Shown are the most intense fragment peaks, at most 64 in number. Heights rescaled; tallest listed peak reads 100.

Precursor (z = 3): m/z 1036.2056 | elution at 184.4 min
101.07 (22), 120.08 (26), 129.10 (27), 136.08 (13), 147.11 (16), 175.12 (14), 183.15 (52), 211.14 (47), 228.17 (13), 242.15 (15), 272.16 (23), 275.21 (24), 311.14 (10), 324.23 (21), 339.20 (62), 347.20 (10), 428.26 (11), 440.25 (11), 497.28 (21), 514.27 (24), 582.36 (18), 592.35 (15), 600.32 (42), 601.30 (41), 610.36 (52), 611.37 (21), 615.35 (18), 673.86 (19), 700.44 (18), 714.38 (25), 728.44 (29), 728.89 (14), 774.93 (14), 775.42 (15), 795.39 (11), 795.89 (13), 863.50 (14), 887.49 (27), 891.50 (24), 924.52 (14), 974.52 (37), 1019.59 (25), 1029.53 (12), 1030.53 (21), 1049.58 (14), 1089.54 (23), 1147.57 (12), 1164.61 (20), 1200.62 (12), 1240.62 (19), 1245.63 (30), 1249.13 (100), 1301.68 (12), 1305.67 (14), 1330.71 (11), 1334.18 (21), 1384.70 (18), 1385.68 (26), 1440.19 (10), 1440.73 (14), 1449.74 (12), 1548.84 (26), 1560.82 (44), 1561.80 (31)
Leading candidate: PLQTGLPTGLTENQSGGPLGVDSPSAELDKK
Match confidence: highly likely, 90%
Not ruled out: n/a
Elemental formula: C133H220N36O49
Intensity explained: 50%
Bond coverage: 12 of 30
Protein: Polyhomeotic-like protein 1 (PHC1, P78364)
Protein positions: 764-794
Species: Homo sapiens
Neutral mass: 3105.595 Da
Order not fixed by the main ion series: P1-L2, T8-L19, G20-V21, P24-D29
Annotated peaks: [(147.11, "y1"), (275.21, "y2"), (887.49, "y8"), (974.52, "y9"), (1089.54, "y10"), (1245.63, "y12"), (1200.62, "y24²⁺"), (1249.13, "y25²⁺"), (1305.67, "y26²⁺"), (1334.18, "y27²⁺"), (1384.70, "y28²⁺"), (211.14, "b2"), (339.20, "b3"), (440.25, "b4"), (497.28, "b5"), (610.36, "b6"), (129.10, "y1-H2O"), (1240.62, "y25-NH3²⁺"), (592.35, "b6-H2O"), (183.15, "a2"), (582.36, "a6"), (1030.53, "precursor-NH3³⁺"), (242.15, "internal LQ"), (272.16, "internal TGL"), (101.07, "imm(Q)")]

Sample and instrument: Sample: Homo sapiens. Conditions of this sample: material: cell line; strain: A2780. Proteins were subjected to digestion with trypsin. Fragmented by HCD.